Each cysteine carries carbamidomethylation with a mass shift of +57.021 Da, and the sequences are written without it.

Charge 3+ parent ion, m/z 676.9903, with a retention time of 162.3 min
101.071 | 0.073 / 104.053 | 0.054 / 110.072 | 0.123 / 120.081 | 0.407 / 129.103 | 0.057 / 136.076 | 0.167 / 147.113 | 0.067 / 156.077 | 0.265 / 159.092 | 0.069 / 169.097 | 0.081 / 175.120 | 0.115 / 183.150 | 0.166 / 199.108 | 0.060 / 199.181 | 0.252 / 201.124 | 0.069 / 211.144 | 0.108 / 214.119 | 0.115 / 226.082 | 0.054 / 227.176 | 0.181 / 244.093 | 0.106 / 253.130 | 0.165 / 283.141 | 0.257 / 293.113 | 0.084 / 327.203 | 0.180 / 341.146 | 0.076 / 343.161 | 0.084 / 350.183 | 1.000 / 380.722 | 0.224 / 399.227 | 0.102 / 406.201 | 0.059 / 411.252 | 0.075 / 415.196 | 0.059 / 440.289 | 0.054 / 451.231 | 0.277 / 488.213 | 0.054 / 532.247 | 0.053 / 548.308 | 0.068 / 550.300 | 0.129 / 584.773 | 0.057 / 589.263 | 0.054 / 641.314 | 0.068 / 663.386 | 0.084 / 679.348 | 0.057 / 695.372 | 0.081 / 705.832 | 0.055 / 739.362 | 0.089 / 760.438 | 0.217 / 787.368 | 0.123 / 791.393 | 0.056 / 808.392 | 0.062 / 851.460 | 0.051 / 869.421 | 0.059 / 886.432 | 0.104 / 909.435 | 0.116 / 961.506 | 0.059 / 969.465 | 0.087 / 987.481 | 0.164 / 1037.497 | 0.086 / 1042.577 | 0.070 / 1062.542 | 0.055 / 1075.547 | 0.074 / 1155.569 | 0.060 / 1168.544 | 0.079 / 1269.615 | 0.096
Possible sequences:
1. QDVIYELMQTEMHHVR | 99%
Calculated mass: 2027.9557 Da
Precursor error: -3.3 ppm
Order not shown by the fragments: Q1-D2, H14-V15
Marked peaks: 175.120 -> y1 | 411.252 -> y3 | 548.308 -> y4 | 679.348 -> y5 | 808.392 -> y6 | 909.435 -> y7 | 1037.497 -> y8 | 1168.544 -> y9 | 584.773 -> y9^2+ | 641.314 -> y10^2+ | 705.832 -> y11^2+ | 787.368 -> y12^2+ | 244.093 -> b2 | 343.161 -> b3 | 226.082 -> b2-18 | 101.071 -> a1 | 406.201 -> IYE internal | 104.053 -> immonium M | 110.072 -> immonium H | 136.076 -> immonium Y

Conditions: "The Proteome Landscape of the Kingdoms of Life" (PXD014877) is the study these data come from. Conditions of this sample: organism: Gallus gallus; fraction: high-pH fraction 7. Enzymatic digestion was performed using trypsin. The spectra come from Q Exactive, and fragmentation was by HCD.